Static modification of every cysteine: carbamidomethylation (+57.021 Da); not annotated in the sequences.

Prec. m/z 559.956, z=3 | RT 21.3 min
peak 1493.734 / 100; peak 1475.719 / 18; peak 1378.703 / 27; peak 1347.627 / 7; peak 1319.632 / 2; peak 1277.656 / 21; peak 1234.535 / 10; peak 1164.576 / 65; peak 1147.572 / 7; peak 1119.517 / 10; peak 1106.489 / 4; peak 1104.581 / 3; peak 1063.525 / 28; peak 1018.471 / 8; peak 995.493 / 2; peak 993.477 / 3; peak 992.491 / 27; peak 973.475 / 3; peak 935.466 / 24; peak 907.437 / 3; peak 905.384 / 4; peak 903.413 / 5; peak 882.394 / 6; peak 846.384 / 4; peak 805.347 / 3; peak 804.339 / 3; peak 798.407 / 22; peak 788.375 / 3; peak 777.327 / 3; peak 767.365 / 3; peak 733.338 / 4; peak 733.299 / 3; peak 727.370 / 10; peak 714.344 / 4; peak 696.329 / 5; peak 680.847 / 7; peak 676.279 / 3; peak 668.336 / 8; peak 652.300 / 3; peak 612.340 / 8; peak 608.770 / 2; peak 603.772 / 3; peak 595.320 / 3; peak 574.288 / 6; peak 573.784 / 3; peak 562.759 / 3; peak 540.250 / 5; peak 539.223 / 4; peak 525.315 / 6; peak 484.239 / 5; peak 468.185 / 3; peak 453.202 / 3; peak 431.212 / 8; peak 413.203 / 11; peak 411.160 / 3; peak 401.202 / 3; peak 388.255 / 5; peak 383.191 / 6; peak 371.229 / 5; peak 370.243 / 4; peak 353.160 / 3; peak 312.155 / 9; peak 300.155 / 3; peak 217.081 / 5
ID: AIDTITAGHADSHQLK, very strong
Modifications: none; Calculated monoisotopic mass: 1676.8482 Da; Matched intensity: 70%; Cleavages seen: 12 of 15; Source protein: Amino acid transporter (CCNA_00435, A0A0H3C3Q5); Location: 16-31; Taxon: Caulobacter vibrioides; Observed mass: 1676.846 Da
Assigned peaks:
- int(DT), 217.08
- b3, 300.16
- y3-H2O, 370.24
- y3-NH3, 371.23
- b4-H2O, 383.19
- y3, 388.26
- b4, 401.20
- int(HADS), 411.16
- int(DTIT), 431.21
- int(DSHQ), 468.19
- y4, 525.32
- y11-H2O^2+, 573.78
- y5-NH3, 595.32
- y5, 612.34
- y13-H2O^2+, 680.85
- y6, 727.37
- y7, 798.41
- y8, 935.47
- y9, 992.49
- y10, 1063.53
- y11, 1164.58
- y12, 1277.66
- y13, 1378.70
- y14-H2O, 1475.72
- y14, 1493.73

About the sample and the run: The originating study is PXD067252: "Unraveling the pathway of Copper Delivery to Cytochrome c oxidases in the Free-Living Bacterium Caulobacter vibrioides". Origin (species): Caulobacter vibrioides NA1000. Conditions of this sample: strain: NA1000; material: whole cells. The peptides result from digestion with trypsin. MS/MS acquired on timsTOF Pro.